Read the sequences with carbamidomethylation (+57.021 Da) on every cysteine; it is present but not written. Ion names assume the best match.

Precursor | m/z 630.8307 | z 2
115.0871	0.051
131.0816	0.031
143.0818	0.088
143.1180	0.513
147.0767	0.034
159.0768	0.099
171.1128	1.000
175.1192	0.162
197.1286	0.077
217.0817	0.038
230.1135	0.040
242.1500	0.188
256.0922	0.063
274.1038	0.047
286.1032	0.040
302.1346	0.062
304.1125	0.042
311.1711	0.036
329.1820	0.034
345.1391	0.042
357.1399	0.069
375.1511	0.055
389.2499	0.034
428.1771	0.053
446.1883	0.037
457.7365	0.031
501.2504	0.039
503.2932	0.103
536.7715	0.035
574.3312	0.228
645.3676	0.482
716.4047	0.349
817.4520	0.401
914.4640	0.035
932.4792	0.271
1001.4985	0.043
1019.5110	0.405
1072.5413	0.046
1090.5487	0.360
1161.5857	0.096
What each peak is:
- 175.1192: y1
- 389.2499: y3
- 503.2932: y4
- 574.3312: y5
- 645.3676: y6
- 716.4047: y7
- 817.4520: y8
- 932.4792: y9
- 1019.5110: y10
- 1090.5487: y11
- 1161.5857: y12
- 171.1128: b2
- 242.1500: b3
- 329.1820: b4
- 914.4640: y9-H2O
- 457.7365: y9-H2O(2+)
- 1001.4985: y10-H2O
- 501.2504: y10-H2O(2+)
- 1072.5413: y11-H2O
- 536.7715: y11-H2O(2+)
- 311.1711: b4-H2O
- 143.1180: a2
- 115.0871: internal-AA-CO
- 131.0816: internal-AS-CO
- 143.0818: internal-AA
- 159.0768: internal-AS
- 217.0817: internal-DT
- 230.1135: internal-AAS
- 256.0922: internal-ASD-H2O
- 274.1038: internal-ASD
- 286.1032: internal-SDT-H2O
- 304.1125: internal-SDT
- 345.1391: internal-AASD
- 375.1511: internal-ASDT
Peptide: VAASDTAAANTIR - 0.99
Molecular formula: C51H89N17O20; Calculated monoisotopic mass: 1259.6470 Da; Error: -0.1 ppm; Intensity explained: 94%; Backbone bonds with an ion: 11 of 12; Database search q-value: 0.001; Measured neutral mass: 1259.647 Da

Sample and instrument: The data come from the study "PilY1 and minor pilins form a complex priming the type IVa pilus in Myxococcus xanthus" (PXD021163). The biological source of the sample is Myxococcus xanthus DK 1622. Recorded for this sample: strain: DK1622 derivative. The protease here was trypsin. Instrument | Q Exactive.